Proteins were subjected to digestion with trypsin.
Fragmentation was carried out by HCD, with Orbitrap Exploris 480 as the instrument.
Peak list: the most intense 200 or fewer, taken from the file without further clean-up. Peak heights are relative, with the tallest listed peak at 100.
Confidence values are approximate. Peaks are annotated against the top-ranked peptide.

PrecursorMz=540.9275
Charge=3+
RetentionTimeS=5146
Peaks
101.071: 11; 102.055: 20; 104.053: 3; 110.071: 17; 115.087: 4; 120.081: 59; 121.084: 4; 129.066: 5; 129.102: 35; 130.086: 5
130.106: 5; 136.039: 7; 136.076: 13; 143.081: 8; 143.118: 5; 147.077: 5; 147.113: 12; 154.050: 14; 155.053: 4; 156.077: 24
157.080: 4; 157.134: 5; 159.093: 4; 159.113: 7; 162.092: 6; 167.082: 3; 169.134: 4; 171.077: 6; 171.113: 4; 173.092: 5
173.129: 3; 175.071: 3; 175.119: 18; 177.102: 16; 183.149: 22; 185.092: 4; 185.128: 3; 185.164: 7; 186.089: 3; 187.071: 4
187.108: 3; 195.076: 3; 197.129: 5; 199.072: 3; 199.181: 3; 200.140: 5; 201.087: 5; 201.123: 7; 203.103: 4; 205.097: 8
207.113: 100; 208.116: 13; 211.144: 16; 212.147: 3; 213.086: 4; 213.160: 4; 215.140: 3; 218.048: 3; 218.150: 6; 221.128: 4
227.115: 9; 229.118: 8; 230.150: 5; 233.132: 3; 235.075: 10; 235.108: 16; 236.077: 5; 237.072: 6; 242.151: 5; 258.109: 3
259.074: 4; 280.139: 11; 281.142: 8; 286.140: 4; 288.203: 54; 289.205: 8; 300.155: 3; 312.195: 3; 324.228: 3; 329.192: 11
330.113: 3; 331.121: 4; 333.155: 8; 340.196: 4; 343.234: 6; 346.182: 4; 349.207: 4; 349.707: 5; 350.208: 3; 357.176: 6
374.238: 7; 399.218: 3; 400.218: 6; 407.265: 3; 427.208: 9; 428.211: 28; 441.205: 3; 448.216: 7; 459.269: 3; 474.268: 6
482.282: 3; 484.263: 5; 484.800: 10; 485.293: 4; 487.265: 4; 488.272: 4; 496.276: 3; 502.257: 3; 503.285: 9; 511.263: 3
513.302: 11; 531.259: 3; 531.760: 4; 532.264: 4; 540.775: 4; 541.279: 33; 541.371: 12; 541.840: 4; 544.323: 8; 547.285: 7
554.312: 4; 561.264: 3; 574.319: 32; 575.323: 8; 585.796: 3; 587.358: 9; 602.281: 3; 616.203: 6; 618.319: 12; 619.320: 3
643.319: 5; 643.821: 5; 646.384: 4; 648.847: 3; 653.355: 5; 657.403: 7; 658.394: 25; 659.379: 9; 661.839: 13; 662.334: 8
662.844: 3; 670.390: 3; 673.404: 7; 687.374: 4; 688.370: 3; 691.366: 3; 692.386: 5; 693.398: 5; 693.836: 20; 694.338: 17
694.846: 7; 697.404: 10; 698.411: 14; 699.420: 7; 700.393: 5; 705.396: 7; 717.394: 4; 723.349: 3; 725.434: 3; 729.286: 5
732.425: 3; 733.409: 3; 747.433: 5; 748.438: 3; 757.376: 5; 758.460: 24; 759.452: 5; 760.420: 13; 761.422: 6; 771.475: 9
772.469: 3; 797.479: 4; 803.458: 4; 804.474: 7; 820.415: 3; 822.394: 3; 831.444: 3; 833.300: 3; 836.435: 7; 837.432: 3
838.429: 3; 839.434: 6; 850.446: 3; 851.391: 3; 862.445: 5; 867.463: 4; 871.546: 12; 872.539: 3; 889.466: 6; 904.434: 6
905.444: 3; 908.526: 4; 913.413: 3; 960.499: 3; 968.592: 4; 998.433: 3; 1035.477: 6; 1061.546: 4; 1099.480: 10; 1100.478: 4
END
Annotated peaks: 175.119 y1 +R | 288.203 y2 +L | 474.268 y4 +AD | 587.358 y5 +I | 658.394 y6 +A | 771.475 y7 +I | 908.526 y8 +H | 585.796 y10++ +M[+15.9949]D | 643.319 y11++ +D | 693.836 y12++ +T | 235.108 b2 +SF | 503.285 y9-H2O++ | 661.839 y12-CH4SO++ | 207.113 a2 | 300.155 IAD internal | 104.053 immonium M | 110.071 immonium H | 120.081 immonium F | 121.084 immonium F M+1 | 208.116 a2 M+1 | 289.205 y2 M+1 | 643.821 y11++ M+1 | 694.338 y12++ M+1
Candidates, best first: {"SFTDM[+15.9949]DHIAIADLR": "very high"}
Modified residues: oxidation on M5 | Elemental formula: C69H109N19O24S | Theoretical neutral mass: 1619.7614 Da | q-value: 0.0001 | Precursor neutral mass: 1619.761 Da
Likely interfering peptide: GFQVETAESVAEGVAK (3+, m/z 541.28): 147.113 y1 | 205.097 b2 | 218.150 y2 | 333.155 b3 | 374.238 y4 | 561.264 b5 | 574.319 y6 | 760.420 y8 | 889.466 y9 | 960.499 y10 | 1061.546 y11